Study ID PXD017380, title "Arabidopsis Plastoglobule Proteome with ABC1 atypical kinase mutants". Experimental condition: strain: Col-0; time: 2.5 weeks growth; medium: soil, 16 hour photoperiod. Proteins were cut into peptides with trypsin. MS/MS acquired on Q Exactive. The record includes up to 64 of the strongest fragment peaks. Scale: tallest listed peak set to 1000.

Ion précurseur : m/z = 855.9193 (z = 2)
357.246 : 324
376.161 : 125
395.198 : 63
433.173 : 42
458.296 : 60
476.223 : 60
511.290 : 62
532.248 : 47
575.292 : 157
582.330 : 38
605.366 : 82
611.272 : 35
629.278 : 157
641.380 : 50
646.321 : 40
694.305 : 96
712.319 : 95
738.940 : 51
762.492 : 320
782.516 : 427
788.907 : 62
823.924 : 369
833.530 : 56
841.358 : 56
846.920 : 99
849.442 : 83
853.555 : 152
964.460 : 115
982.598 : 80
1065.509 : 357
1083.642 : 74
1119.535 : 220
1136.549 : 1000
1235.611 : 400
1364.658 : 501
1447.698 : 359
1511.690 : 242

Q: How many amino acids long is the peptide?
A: Length: 15 residues.

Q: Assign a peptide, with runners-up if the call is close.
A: AKM(+15.99)EVATDEDFTPIK 99%

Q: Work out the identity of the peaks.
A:
y10 1136.55
y12 1364.66
y11 1235.61
y13-CH4SO 1447.70
y9 1065.51
y3 357.25
y13 1511.69
y10-NH3 1119.54
b5 575.29
y8 964.46
precursor-H2O 2+ 846.92
y7 849.44
y5 605.37
b5-CH4SO 511.29
y4 458.30
b4 476.22
b6 646.32